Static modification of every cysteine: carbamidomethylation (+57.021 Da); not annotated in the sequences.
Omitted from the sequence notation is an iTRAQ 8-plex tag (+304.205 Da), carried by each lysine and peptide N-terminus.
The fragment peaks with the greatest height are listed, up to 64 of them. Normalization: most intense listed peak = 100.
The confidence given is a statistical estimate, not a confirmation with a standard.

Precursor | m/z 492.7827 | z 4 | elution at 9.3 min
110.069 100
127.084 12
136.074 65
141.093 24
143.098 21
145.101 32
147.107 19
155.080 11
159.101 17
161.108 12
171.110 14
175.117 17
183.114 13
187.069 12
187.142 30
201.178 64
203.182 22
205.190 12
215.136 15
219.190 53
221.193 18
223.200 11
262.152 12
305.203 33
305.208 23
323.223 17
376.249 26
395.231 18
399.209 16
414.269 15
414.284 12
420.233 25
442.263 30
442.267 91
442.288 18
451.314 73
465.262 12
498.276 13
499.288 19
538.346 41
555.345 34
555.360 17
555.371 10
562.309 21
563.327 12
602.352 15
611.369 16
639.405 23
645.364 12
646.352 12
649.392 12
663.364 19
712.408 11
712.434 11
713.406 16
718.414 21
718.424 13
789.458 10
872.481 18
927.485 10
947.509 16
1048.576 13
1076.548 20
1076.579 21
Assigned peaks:
mz,ion
110.069,immonium H
136.074,immonium Y
395.231,b4++
414.269,a1
442.267,b1
451.314,y1
465.262,b6-H2O++
538.346,y2
555.360,b2
639.405,y3
718.414,b3
789.458,b4
872.481,b5-H2O
947.509,b6
1076.579,b7
Call: HLYATGEVGPTSK, very high
Error: +4.0 ppm; Matched intensity: 37%; Measured neutral mass: 1967.102 Da; Stretches of unproven order: T5-G6, V8-P10
Apparently also in the isolation window: ADATVTIVHSR/3 at m/z 491.95, with y1 175.117, y3 399.209, y4 498.276, b3 562.309, y6 712.408

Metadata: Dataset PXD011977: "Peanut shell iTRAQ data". The sample derives from Arachis hypogaea. Sample details: run type: fraction series; material: shell; extract: high-pH reversed-phase peptide fraction; itraq channels: mixed treatment conditions. Protease for the digest: trypsin. For these measurements the instrument was TripleTOF 5600.